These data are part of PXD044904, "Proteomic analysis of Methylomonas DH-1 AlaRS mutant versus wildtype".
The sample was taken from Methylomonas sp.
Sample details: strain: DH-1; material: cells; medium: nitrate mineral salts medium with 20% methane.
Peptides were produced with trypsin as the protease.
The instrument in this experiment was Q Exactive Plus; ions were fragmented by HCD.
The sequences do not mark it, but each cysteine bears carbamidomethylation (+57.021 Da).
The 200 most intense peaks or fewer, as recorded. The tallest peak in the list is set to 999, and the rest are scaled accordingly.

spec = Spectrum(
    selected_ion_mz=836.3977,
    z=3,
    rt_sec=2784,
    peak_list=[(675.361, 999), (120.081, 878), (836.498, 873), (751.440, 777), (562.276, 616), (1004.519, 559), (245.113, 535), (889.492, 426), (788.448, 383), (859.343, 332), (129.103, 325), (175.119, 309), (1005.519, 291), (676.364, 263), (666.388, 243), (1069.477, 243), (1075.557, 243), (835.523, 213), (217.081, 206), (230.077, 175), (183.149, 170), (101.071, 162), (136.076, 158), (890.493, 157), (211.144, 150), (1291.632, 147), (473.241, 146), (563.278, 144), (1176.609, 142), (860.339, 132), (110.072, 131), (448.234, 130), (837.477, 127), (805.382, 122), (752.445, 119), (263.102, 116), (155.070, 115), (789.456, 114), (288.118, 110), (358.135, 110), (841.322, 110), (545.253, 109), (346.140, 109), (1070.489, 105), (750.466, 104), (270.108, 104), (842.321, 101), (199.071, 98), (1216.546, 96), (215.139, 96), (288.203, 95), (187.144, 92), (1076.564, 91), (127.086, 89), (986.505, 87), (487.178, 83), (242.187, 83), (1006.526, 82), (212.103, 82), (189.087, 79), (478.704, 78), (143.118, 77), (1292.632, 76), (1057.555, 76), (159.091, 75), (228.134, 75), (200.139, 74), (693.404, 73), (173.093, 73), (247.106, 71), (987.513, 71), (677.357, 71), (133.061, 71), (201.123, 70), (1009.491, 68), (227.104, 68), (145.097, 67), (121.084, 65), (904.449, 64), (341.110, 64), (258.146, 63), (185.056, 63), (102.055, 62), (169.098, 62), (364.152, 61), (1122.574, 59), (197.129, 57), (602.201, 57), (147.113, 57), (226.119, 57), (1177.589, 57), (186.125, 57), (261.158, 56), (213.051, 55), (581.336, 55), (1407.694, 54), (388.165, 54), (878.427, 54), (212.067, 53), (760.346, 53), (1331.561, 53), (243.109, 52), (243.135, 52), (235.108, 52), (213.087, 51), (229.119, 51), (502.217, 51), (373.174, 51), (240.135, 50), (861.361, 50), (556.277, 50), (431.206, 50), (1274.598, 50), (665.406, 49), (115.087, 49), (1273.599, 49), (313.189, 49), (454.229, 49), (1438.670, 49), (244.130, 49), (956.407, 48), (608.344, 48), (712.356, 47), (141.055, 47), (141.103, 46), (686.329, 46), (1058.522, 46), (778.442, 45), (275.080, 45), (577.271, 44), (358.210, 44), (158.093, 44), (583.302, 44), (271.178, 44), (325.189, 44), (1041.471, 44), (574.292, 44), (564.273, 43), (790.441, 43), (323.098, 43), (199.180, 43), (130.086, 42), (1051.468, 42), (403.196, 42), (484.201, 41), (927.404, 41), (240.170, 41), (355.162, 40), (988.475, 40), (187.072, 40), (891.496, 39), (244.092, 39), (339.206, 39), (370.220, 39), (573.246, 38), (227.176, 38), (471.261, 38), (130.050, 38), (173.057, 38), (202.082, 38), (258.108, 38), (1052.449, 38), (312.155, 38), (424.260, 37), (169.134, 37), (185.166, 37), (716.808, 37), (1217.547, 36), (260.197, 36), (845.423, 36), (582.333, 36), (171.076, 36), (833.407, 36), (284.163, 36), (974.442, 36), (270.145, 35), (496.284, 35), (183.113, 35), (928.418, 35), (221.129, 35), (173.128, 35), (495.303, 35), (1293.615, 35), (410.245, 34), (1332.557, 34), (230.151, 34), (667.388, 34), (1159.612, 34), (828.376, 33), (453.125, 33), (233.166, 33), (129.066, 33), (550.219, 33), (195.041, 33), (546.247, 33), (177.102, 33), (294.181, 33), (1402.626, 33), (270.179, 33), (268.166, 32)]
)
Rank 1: DNQEDKEPLFDTADTLINCLR, confident, 99%
Mods: only the fixed ones
Molecular formula: C105H167N29O40S
Monoisotopic mass: 2506.1646 Da
Share of listed intensity explained: 57%
Bonds covered: 18 of 20
Order not fixed by the main ion series: D1-N2, K6-E7
Matched peaks:
101.071: Imm-Q
102.055: Imm-E
120.081: Imm-F
121.084: Imm-F M+1
145.097: int TA-CO
158.093: y_1-NH3+
173.093: int TA
175.119: y_1+
183.149: int PL-CO
187.072: int AD
187.144: int TL-CO
189.087: int DT-CO
197.129: int TL-H2O
199.071: int DT-H2O
199.180: int LI-CO
200.139: int IN-CO
202.082: a_2+
211.144: int PL
212.067: b_2-H2O+
213.051: b_2-NH3+
215.139: int TL
217.081: int DT
227.104: int EP
227.176: int LI
228.134: int IN
230.077: b_2+
230.151: int KE-CO
233.166: int LF-CO
235.108: int FD-CO
240.135: int KE-H2O
243.109: int NQ
244.130: int DK
258.108: int QE
258.146: int KE
261.158: int LF
263.102: int FD
270.108: int DTA-H2O
271.178: y_2-NH3+
275.080: int NC
288.118: int DTA
288.203: y_2+
341.110: b_3-NH3+
346.140: int FDT-H2O
355.162: int EDK-H2O
358.135: b_3+
358.210: int PLF
364.152: int FDT
373.174: int EDK
388.165: int INC
431.206: y_3-NH3+
448.234: y_3+
473.241: int PLFD
478.704: b_8++
487.178: b_4+
502.217: int EDKE
545.253: y_4-NH3+
562.276: y_4+
563.278: y_4+ M+1
602.201: b_5+
675.361: y_5+
676.364: y_5+ M+1
716.808: b_12++
788.448: y_6+
789.456: y_6+ M+1
859.343: b_7+
889.492: y_7+
890.493: y_7+ M+1
891.496: y_7+ M+2
986.505: y_8-H2O+
987.513: y_8-H2O+ M+1
1004.519: y_8+
1005.519: y_8+ M+1
1006.526: y_8+ M+2
1051.468: b_9-H2O+
1052.449: b_9-NH3+
1057.555: y_9-H2O+
1058.522: y_9-NH3+
1069.477: b_9+
1070.489: b_9+ M+1
1075.557: y_9+
1076.564: y_9+ M+1
1176.609: y_10+
1216.546: b_10+
1217.547: b_10+ M+1
1274.598: y_11-NH3+
1291.632: y_11+
1292.632: y_11+ M+1